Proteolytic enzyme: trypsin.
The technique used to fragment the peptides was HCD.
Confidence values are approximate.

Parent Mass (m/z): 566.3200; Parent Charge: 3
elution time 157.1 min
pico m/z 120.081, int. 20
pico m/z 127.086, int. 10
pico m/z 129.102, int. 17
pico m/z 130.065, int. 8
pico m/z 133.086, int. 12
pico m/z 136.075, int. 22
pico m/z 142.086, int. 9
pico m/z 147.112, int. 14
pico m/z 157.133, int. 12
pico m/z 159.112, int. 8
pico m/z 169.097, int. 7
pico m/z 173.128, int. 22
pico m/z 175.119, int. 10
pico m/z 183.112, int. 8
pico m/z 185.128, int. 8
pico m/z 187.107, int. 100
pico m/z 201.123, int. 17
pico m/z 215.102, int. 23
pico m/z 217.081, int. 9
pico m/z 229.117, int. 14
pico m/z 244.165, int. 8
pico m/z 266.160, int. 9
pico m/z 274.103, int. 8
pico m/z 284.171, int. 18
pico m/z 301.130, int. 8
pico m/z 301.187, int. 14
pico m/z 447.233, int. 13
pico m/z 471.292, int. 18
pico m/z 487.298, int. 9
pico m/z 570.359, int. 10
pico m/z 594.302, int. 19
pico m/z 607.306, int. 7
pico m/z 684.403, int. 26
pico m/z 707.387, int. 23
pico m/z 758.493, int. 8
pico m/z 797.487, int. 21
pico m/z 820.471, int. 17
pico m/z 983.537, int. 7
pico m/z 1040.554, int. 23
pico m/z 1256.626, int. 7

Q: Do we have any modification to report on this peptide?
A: No, there is none to report.

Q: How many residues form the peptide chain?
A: Residues: 17.

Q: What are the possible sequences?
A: LAESEGLSLLNVGIGPK (0.99)

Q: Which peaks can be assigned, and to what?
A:
mz,ion
129.102,y(1)-H2O
147.112,y(1)
157.133,a(2)
185.128,b(2)
244.165,y(2)
274.103,SEG internal
301.187,y(3)
471.292,y(5)
570.359,y(6)
684.403,y(7)
797.487,y(8)
Probably co-isolated: DVLDSEGYLLFYHK (3+, m/z 566.95): b(2) 215.102, y(2) 284.171, y(3) 447.233, y(4) 594.302, y(5) 707.387, y(6) 820.471, y(7) 983.537, y(8) 1040.554, y(10) 1256.626